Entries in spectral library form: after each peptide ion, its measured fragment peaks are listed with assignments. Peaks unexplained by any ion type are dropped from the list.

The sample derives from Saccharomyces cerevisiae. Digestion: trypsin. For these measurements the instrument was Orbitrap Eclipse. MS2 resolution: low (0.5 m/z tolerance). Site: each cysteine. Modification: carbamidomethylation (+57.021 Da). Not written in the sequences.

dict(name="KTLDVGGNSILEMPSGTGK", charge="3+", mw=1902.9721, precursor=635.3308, MZ=[204.1, 273.6, 339.2, 436.7, 460.2, 484.3, 493.2, 546.3, 547.3, 549.8, 605.8, 614.8, 677.4, 678.3, 679.8, 728.5, 781.3, 806.4, 807.4, 851.3, 872.5, 873.6, 919.5, 920.5, 985.6, 986.5, 1098.6, 1227.7], ab=[2, 5, 4, 10, 33, 24, 23, 100, 25, 42, 15, 20, 45, 11, 54, 3, 6, 63, 26, 11, 13, 7, 75, 33, 36, 15, 6, 7], assignment=["y2", "y6++", "y7++", "b9++", "y9++", "b10-H2O++", "b10++", "y6", "y6 isotope", "b11++", "b12-NH3++ or b12-H2O++", "b12++", "y7", "y7 isotope", "b13++", "b14++", "y16++", "y8", "y8 isotope", "b17++", "b9", "b9 isotope", "y9", "y9 isotope", "b10", "b10 isotope", "b11", "b12"])
Confidence in the match: very high, 99%

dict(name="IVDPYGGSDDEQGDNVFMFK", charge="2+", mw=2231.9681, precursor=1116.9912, MZ=[572.1, 785.4, 786.4, 904.4, 953.8, 1011.3, 1214.6, 1258.3, 1444.5, 1445.6, 1588.5, 1645.5, 1646.5], ab=[9, 11, 6, 9, 100, 34, 6, 7, 14, 5, 7, 20, 9], assignment=["y4", "y6", "y6 isotope", "b9", "y17++", "y18++", "y10", "b12-H2O", "y12", "y12 isotope", "y14", "y15", "y15 isotope"])
Confidence in the match: very high, 99%